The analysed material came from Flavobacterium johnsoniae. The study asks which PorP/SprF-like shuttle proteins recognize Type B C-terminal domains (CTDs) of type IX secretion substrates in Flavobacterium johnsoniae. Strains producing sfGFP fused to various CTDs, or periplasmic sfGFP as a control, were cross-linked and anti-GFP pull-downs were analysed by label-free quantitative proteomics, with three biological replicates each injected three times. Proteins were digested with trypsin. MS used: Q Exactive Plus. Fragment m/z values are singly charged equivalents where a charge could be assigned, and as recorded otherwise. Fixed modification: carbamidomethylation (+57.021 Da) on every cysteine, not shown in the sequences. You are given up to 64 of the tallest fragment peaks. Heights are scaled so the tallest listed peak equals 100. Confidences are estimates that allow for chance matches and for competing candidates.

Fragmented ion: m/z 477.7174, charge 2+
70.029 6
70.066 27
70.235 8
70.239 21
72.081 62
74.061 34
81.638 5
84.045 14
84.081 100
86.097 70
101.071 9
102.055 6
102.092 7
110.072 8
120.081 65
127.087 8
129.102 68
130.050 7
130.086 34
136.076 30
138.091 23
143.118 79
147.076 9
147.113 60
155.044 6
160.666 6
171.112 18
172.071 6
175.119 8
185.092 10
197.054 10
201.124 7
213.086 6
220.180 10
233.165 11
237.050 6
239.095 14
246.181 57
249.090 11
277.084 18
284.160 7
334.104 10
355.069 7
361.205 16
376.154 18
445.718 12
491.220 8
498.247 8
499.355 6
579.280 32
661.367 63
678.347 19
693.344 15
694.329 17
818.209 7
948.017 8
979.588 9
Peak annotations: 147.113 y1 +K | 246.181 y2 +V | 361.205 y3 +D | 579.280 y5 +SM | 678.347 y6 +V | 277.084 b2 +M[+15.9949]E | 376.154 b3 +V | 129.102 y1-H2O | 130.086 y1-NH3 | 213.086 b2-CH4SO | 249.090 a2 | 445.718 p-CH4SO²⁺ | 334.104 internal-SMD | 72.081 imm(V) | 84.045 imm(E-H2O) | 84.081 imm(K-NH3) | 102.055 imm(E)
Possible peptides: {"M[+15.9949]EVSMDVK": 0.99}
Modifications: oxidation on M1
Formula: C38H67N9O15S2
Monoisotopic mass: 953.4198 Da
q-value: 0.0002
Observed mass: 953.420 Da
Residues the ladder does not order: M1-E2, S4-M5